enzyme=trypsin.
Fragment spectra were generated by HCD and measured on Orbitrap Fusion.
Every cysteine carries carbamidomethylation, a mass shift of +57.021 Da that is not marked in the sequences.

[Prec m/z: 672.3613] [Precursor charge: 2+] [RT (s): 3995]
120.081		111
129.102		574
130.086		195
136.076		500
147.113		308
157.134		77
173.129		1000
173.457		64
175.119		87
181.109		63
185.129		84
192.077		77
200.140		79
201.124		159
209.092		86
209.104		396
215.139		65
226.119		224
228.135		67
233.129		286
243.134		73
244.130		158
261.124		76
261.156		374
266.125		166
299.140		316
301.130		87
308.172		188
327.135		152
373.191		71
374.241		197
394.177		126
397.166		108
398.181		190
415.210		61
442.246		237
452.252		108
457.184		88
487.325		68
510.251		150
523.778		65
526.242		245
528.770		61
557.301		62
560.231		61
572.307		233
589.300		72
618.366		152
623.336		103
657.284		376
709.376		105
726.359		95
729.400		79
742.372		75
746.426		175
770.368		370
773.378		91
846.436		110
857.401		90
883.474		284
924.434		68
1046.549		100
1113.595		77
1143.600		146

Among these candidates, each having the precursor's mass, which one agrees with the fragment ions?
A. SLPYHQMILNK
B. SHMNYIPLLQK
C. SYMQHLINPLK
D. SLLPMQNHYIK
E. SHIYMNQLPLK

Option A, SLPYHQMILNK.

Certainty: secure
Fragment ions: a2 at 173.129 | y1-18 at 129.102 | immonium Y at 136.076 | PYHQM internal at 657.284 | y2 at 261.156 | PYHQMI internal at 770.368 | y1 at 147.113 | PY-28 internal at 233.129 | PYHQ internal at 526.242 | y7^2 at 442.246 | y9^2 at 572.307 | y3 at 374.241 | y1-17 at 130.086 | PYH internal at 398.181 | y6 at 746.426 | HQ internal at 266.125 | b2 at 201.124 | y2-17 at 244.130 | y5 at 618.366 | HQMI internal at 510.251 | y9 at 1143.600 | HQM internal at 397.166 | y8 at 1046.549 | b6 at 726.359 | b7 at 857.401 | YH internal at 301.130 | y6-17 at 729.400 | LN-28 internal at 200.140 | PY internal at 261.124 | QMI internal at 373.191 | y4 at 487.325 | LN internal at 228.135 | y8^2 at 523.778 | YHQM internal at 560.231